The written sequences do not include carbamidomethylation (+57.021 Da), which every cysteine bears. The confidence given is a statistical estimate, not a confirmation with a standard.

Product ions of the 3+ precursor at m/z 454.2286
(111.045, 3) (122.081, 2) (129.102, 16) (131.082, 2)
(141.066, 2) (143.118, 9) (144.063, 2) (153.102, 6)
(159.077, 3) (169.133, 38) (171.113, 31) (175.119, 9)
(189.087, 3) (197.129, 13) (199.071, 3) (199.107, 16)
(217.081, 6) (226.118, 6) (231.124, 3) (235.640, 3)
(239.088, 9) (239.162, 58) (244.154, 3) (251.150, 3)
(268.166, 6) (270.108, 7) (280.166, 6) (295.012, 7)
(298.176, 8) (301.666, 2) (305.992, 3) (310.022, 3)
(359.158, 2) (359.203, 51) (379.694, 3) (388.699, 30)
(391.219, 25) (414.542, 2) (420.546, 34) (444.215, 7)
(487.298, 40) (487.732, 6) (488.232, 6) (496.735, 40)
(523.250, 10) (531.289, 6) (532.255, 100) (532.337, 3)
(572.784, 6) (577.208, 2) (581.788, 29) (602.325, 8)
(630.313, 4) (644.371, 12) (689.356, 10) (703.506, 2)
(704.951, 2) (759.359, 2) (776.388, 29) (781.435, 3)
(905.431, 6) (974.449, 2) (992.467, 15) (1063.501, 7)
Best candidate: TPVASQ(deam)SSDKPSR
ID confidence: secure
Modified residues: deamidation on Q6
Calculated monoisotopic mass: 1359.6630 Da
Bonds covered: 11 of 12
Organism: Homo sapiens
Observed mass: 1359.664 Da
Residues the ladder does not order: P11-S12
Peaks accounted for: 175.119 [y1] | 359.203 [y3] | 487.298 [y4] | 244.154 [y4++] | 602.325 [y5] | 301.666 [y5++] | 689.356 [y6] | 776.388 [y7] | 388.699 [y7++] | 905.431 [y8] | 992.467 [y9] | 496.735 [y9++] | 1063.501 [y10] | 532.255 [y10++] | 581.788 [y11++] | 630.313 [y12++] | 420.546 [y12+++] | 199.107 [b2] | 298.176 [b3] | 235.640 [y4-NH3++] | 379.694 [y7-H2O++] | 444.215 [y8-H2O++] | 974.449 [y9-H2O] | 487.732 [y9-H2O++] | 523.250 [y10-H2O++] | 572.784 [y11-H2O++] | 280.166 [b3-H2O] | 171.113 [a2] | 131.082 [int(AS-CO)] | 141.066 [int(AS-H2O)] | 159.077 [int(AS)] | 169.133 [int(PV-CO)] | 189.087 [int(SQ(deam)-CO)] | 197.129 [int(PV)] | 199.071 [int(SQ(deam)-H2O)] | 217.081 [int(SQ(deam))] | 268.166 [int(PVA)] | 488.232 [y9-H2O++ isotope]

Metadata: Organism(s): Homo sapiens. Fragmented by HCD.